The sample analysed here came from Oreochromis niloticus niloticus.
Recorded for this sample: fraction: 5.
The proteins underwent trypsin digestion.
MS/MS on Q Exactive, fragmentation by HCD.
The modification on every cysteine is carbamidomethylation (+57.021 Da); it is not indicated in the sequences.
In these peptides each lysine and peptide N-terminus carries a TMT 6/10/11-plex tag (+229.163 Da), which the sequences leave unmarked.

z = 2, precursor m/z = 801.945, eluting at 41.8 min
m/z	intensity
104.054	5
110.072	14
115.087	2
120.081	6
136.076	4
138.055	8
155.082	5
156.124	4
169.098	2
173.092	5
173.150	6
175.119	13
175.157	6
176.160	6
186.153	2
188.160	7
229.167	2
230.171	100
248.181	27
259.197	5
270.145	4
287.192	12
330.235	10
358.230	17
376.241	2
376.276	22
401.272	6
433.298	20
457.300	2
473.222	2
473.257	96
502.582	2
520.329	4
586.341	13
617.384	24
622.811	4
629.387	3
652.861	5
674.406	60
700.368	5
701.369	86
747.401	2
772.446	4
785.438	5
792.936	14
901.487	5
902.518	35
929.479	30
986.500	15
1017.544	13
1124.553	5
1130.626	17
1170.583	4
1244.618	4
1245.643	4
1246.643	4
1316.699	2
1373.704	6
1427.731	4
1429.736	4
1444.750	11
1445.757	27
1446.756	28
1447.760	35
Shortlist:
1) GADIDVEGPSGK	secure, 99%
Mods: only the fixed ones; Elemental formula: C63[13C]8H117N15[15N]2O24; Theoretical neutral mass: 1601.8666 Da; Taxon: Oreochromis niloticus; Observed mass: 1601.875 Da; Order not fixed by the main ion series: V6-E7
Identified fragments: intact tag = 230.17, b3 = 473.26, b5 = 701.37, y5 = 674.41, y7 = 902.52, b7 = 929.48, y4 = 617.38, y1 = 376.28, y2 = 433.30, y9 = 1130.63, b2 = 358.23, b8 = 986.50, precursor-H2O++ = 792.94, y8 = 1017.54, b4 = 586.34, b1 = 287.19, a2 = 330.24, y6-H2O = 785.44, a1 = 259.20, internal GP = 155.08, a7 = 901.49, y10 isotope = 1246.64, b10 = 1170.58, y10 = 1245.64, y3 = 520.33, y11 = 1316.70